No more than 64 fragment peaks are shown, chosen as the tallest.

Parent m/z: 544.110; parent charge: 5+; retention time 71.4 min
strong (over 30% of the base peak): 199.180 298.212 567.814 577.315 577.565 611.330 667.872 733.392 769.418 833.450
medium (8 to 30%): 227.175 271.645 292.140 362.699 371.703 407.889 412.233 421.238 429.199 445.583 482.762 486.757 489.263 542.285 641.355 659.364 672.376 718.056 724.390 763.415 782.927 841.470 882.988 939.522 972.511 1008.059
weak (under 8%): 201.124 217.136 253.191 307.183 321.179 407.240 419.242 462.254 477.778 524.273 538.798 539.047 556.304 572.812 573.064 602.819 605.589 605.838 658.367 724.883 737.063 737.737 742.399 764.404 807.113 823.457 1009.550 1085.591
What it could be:
* ALLLPGHHLVTVMLSGIKC[+57.0215]PTFRR: near certain
Elemental formula: C123H206N36O29S2
Share of listed intensity explained: 71%
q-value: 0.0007
Protein match: Staphylococcal nuclease domain-containing protein 1 (Snd1, Q78PY7)
Residues: 210-233
Species: Mus musculus
Precursor neutral mass: 2715.514 Da
Order not shown by the fragments: A1-L3, G16-I17, K18-R24
Annotation:
611.330,y10(2+)
769.418,y20(3+)
667.872,y11(2+)
733.392,y12(2+)
199.180,int(LL-CO)
567.814,y9(2+)
833.450,y14(2+)
298.212,b3
882.988,y15(2+)
939.522,y16(2+)
1008.059,y17(2+)
227.175,int(LL)
782.927,y13(2+)
542.285,int(PGHHL)
672.376,y17(3+)
407.889,y10(3+)
445.583,y11(3+)
641.355,int(PGHHLV)
718.056,y18(3+)
292.140,int(PGH)
429.199,int(PGHH)
724.390,y12-H2O(2+)
659.364,y5-NH3
482.762,y7(2+)
489.263,y12(3+)
201.124,int(VT)
724.883,y12-NH3(2+)
602.819,y10-NH3(2+)
737.063,y19(3+)
807.113,y21(3+)

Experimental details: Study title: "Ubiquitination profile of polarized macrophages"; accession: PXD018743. The specimen is from Mus musculus. Conditions of this sample: material: macrophages; treatment: lipopolysaccharide; extract: K-ε-GG ubiquitin remnant peptide enrichment. For digestion, trypsin was used. These are HCD spectra acquired on Q Exactive.